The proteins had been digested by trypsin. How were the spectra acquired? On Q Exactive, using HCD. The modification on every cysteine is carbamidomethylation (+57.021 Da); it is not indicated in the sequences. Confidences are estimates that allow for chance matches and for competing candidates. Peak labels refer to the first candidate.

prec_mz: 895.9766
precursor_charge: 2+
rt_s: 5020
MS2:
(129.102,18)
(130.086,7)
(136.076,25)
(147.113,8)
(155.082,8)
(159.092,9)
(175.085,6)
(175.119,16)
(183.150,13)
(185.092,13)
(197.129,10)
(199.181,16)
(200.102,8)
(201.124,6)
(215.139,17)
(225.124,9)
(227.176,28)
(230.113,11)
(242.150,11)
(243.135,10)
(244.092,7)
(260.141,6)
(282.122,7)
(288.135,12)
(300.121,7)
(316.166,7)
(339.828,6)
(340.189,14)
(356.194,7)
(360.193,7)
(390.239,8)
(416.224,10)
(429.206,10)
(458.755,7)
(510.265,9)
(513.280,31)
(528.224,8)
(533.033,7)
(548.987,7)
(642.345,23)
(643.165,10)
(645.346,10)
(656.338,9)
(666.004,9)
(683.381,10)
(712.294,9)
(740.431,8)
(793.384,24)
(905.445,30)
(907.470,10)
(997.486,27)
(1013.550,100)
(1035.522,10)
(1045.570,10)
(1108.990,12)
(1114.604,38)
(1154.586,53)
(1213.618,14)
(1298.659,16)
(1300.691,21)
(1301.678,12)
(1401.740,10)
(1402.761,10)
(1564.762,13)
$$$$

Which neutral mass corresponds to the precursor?
First m/z − 1.00728, then × 2: 1789.939 Da.

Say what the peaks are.
175.12: y1 +R; 645.35: y5; 458.76: y8++ +GTL; 1013.55: y9 +P; 1114.60: y10 +T; 1300.69: y11 +W; 1401.74: y12 +T; 227.18: b2 +IL; 390.24: b3 +Y; 199.18: a2; 136.08: imm Y; 159.09: imm W

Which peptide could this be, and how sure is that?
ILYTWTPGTLLHYGR
Probability correct: 90%
Could also be: none found

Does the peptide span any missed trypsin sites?
Zero missed sites.